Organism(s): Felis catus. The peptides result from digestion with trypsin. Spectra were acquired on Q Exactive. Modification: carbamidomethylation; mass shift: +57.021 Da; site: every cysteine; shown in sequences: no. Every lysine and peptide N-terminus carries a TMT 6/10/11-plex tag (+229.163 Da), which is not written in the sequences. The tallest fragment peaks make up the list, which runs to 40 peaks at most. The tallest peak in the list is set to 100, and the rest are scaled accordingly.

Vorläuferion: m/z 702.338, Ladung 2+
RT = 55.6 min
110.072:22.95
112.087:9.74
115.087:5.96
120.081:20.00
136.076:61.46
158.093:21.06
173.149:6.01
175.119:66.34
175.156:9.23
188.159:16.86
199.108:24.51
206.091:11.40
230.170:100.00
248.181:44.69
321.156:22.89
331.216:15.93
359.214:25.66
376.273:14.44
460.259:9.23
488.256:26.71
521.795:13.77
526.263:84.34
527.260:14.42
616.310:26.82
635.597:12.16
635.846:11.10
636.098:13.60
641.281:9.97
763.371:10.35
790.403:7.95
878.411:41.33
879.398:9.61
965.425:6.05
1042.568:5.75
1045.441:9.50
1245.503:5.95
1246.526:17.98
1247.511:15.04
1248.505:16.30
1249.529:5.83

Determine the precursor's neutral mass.
From (m/z − 1.00728) × 2 we get 1402.661 Da.

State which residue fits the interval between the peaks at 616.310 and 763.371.
With a residue mass of 147.068, phenylalanine (F) matches the gap of 147.061.

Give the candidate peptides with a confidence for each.
EEQFN(deam)STYR
Estimated confidence: near certain

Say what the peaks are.
112.087 (imm R-NH3), 120.081 (imm F), 136.076 (imm Y), 158.093 (y1-NH3), 175.119 (y1), 230.170 (cleaved tag), 321.156 (y2-NH3), 331.216 (a1), 359.214 (b1), 460.259 (a2), 488.256 (b2), 526.263 (y4), 616.310 (b3), 641.281 (y5), 763.371 (b4), 878.411 (b5), 965.425 (b6), 1045.441 (y8)

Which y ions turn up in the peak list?
y1, y4, y5 and y8.

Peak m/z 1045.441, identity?
m/z 1045.441 is assigned as y8, that is, the last 8 residues (EQFNSTYR), charge 1+.